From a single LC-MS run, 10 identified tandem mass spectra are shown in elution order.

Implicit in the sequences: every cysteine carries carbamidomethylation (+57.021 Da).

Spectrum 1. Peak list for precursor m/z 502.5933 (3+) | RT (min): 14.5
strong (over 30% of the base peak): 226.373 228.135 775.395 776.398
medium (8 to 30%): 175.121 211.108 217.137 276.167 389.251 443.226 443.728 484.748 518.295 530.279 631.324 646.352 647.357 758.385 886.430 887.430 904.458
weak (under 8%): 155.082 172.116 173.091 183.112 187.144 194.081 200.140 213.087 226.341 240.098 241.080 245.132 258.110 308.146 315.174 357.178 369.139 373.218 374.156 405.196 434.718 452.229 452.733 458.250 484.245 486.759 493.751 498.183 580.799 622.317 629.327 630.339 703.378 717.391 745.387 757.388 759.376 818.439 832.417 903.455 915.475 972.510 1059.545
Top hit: MITTSGPTSEKPTR [0.99]
Assigned peaks: 175.12 is y_1; 217.14 is a_2; 245.13 is b_2; 276.17 is y_2; 373.22 is y_3; 458.25 is y_8(2+); 486.76 is y_9(2+); 530.28 is y_10(2+); 580.80 is y_11(2+); 622.32 is y_12-H2O(2+); 631.32 is y_12(2+); 717.39 is y_6; 818.44 is y_7; 972.51 is y_9; 1059.55 is y_10
Probably co-isolated: VQEQELTR [z=2] - 228.14 is b_2; 357.18 is b_3; 389.25 is y_3; 518.30 is y_4; 646.35 is y_5; 775.40 is y_6; 903.46 is y_7

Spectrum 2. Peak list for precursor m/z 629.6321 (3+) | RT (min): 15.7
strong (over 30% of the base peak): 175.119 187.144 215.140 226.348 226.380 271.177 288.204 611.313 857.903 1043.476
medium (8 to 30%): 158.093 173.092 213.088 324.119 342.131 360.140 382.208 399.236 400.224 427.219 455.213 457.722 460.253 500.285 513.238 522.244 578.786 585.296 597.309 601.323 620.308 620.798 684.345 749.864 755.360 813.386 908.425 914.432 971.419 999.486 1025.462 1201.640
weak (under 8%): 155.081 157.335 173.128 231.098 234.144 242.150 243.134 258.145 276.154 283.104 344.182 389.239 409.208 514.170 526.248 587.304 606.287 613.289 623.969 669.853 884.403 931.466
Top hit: ATSECHPEELKETVEK [0.90]
Assigned peaks: 155.08 is b_2-H2O; 173.09 is b_2; 258.15 is y_2-H2O; 276.15 is y_2; 587.30 is y_5-H2O; 601.32 is y_10(2+); 669.85 is y_11(2+); 749.86 is y_12(2+); 857.90 is y_14(2+); 908.43 is y_15(2+); 1201.64 is y_10

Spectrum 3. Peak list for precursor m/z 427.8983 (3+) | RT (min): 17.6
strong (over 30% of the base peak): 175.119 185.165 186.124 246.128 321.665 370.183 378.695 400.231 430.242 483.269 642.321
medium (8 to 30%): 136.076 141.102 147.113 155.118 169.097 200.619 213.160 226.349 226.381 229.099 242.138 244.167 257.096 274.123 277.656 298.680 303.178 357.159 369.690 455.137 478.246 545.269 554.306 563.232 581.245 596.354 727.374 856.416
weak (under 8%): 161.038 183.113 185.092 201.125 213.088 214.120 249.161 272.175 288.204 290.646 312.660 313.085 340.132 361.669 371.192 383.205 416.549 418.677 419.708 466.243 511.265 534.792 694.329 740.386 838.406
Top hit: NVLVESEHQVK [0.90]
Assigned peaks: 147.11 is y_1; 186.12 is a_2; 214.12 is b_2; 419.71 is y_7-H2O(2+); 478.25 is y_8(2+); 534.79 is y_9(2+); 727.37 is y_6; 838.41 is y_7-H2O; 856.42 is y_7

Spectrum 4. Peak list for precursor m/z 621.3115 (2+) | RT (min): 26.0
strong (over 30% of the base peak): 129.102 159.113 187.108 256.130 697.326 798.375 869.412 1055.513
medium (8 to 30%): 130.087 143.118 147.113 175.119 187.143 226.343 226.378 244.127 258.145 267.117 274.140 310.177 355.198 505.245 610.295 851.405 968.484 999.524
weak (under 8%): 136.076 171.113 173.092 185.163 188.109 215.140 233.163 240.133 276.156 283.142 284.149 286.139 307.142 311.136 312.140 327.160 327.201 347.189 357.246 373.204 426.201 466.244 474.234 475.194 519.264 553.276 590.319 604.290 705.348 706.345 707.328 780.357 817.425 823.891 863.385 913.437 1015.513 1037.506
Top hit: SVSVATSGSGFSR [0.99]
Assigned peaks: 143.12 is internal-VA-CO; 159.11 is a_2; 171.11 is internal-VA; 173.09 is internal-AT; 175.12 is y_1; 187.11 is b_2; 240.13 is internal-SVA-H2O; 256.13 is b_3-H2O; 258.15 is internal-SVA; 274.14 is b_3; 355.20 is b_4-H2O; 426.20 is y_9-H2O(2+); 466.24 is y_4; 553.28 is y_5; 610.30 is y_6; 697.33 is y_7; 780.36 is y_8-H2O; 798.38 is y_8; 851.41 is y_9-H2O; 869.41 is y_9; 968.48 is y_10; 1037.51 is y_11-H2O; 1055.51 is y_11

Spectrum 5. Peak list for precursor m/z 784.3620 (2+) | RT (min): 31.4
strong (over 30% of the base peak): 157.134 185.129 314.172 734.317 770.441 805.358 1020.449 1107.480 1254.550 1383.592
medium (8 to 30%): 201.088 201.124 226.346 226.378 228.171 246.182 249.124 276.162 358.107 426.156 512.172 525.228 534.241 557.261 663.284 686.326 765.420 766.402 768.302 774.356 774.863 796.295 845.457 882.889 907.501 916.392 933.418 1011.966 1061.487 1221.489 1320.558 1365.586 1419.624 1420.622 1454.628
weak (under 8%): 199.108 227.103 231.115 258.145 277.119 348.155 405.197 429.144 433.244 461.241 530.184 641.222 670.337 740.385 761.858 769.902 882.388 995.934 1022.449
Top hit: LAEFSSQAAEEEEK [0.99]
Assigned peaks: 157.13 is a_2; 185.13 is b_2; 201.09 is internal-AE; 249.12 is internal-EF-CO; 258.15 is y_2-H2O; 277.12 is internal-EF; 314.17 is b_3; 348.16 is internal-AEF; 405.20 is y_3; 433.24 is a_4; 461.24 is b_4; 534.24 is y_4; 663.28 is y_5; 734.32 is y_6; 805.36 is y_7; 916.39 is y_8-NH3; 933.42 is y_8; 1020.45 is y_9; 1107.48 is y_10; 1254.55 is y_11; 1365.59 is y_12-H2O; 1383.59 is y_12; 1454.63 is y_13

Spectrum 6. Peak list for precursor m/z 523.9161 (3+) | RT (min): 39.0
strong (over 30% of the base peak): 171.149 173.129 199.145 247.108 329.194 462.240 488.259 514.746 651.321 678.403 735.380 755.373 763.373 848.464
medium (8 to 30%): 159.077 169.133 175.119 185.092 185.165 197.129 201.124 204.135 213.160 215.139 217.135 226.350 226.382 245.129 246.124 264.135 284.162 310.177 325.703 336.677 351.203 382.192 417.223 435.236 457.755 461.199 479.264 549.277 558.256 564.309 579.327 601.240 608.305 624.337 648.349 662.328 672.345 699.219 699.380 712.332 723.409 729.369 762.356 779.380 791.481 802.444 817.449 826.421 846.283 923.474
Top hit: DAPFSEPPGPSGFHK [0.90]
Assigned peaks: 159.08 is a_2; 336.68 is y_6(2+); 462.24 is y_9(2+); 488.26 is y_4; 672.35 is y_6; 729.37 is y_7; 826.42 is y_8; 923.47 is y_9
Probably co-isolated: TLHNLVIQYAGQGR [z=3] - 175.12 is y_1; 215.14 is b_2; 417.22 is y_4; 579.33 is b_5; 651.32 is y_6; 779.38 is y_7; 791.48 is b_7

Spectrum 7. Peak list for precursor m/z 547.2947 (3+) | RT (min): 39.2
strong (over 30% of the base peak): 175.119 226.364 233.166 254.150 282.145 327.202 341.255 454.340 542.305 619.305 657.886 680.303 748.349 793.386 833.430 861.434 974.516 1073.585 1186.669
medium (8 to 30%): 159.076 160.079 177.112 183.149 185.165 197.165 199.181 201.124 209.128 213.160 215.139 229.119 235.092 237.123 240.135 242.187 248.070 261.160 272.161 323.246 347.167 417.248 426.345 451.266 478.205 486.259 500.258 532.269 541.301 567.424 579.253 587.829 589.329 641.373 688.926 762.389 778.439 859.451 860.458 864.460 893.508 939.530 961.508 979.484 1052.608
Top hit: (pyro)-QKPEPLWHVPAQAR [0.90]
Assigned peaks: 175.12 is y_1; 240.14 is b_2; 282.15 is b_5(2+); 500.26 is b_8(2+); 542.31 is y_5; 587.83 is y_10(2+); 641.37 is y_6; 778.44 is y_7

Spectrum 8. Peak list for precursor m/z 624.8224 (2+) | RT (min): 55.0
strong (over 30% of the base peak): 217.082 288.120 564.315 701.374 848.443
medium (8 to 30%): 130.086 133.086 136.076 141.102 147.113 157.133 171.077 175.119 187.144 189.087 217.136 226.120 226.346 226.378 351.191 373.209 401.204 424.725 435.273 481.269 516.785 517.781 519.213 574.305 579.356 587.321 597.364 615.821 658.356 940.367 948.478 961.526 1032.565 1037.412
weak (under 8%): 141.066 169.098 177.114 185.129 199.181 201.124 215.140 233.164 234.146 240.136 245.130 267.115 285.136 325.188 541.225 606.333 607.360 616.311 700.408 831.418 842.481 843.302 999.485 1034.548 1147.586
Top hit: TDALFHEFLR [0.99]
Assigned peaks: 157.13 is internal-AL-CO; 175.12 is y_1; 185.13 is internal-AL; 189.09 is a_2; 217.08 is b_2; 285.14 is internal-FH; 288.12 is b_3; 351.19 is y_5(2+); 373.21 is a_4; 401.20 is b_4; 424.73 is y_6(2+); 435.27 is y_3; 481.27 is y_7(2+); 516.79 is y_8(2+); 564.32 is y_4; 574.31 is y_9(2+); 615.82 is precursor-H2O(2+); 616.31 is precursor-NH3(2+); 701.37 is y_5; 831.42 is y_6-NH3; 848.44 is y_6; 961.53 is y_7; 1032.57 is y_8; 1147.59 is y_9

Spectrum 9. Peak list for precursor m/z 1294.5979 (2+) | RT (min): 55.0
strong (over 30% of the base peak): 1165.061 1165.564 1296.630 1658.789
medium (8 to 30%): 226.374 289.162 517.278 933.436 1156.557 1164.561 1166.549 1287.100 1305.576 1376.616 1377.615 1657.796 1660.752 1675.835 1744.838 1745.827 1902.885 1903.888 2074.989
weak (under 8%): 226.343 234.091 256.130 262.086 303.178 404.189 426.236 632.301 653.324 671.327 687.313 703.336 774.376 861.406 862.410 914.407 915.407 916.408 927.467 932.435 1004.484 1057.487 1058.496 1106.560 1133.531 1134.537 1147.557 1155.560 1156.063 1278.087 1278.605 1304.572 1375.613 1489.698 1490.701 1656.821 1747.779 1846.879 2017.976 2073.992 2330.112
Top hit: CTPGTGLGTSPALAGDEAASAADLDNR [0.90]
Assigned peaks: 234.09 is a_2; 262.09 is b_2; 289.16 is y_2; 404.19 is y_3; 517.28 is y_4; 632.30 is y_5; 687.31 is b_7; 703.34 is y_6; 774.38 is y_7; 861.41 is y_8; 914.41 is b_10-H2O; 1304.57 is y_13; 1375.61 is y_14

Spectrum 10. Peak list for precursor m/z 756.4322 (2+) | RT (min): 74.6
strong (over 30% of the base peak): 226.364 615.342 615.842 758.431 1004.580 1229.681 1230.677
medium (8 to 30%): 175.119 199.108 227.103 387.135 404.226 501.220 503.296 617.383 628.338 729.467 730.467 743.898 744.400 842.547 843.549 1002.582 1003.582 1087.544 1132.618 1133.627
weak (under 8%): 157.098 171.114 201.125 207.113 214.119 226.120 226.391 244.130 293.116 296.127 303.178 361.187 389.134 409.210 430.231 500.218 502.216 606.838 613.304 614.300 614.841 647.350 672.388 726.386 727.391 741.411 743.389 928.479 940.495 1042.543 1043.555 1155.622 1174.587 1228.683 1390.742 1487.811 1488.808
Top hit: LGIPECILLVTQR [0.90]
Assigned peaks: 171.11 is b_2; 175.12 is y_1; 303.18 is y_2; 404.23 is y_3; 503.30 is y_4; 614.84 is y_10(2+); 729.47 is y_6; 842.55 is y_7; 1002.58 is y_8; 1228.68 is y_10

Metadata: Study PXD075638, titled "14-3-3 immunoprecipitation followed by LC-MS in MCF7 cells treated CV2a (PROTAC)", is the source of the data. The origin of the sample is Homo sapiens. Pan-14-3-3 antibody immunoprecipitation from 1 mg lysate on protein A/G magnetic beads, on-bead trypsin digestion, C18 desalting; nanoLC C18 50 cm, 68 min gradient, Orbitrap Exploris 480, DDA HCD positive mode. Sample details: strain: MCF7; material: cells; extract: pan-14-3-3 immunoprecipitation. Proteins were proteolysed with trypsin. Recorded with HCD fragmentation (instrument: Orbitrap Exploris 480).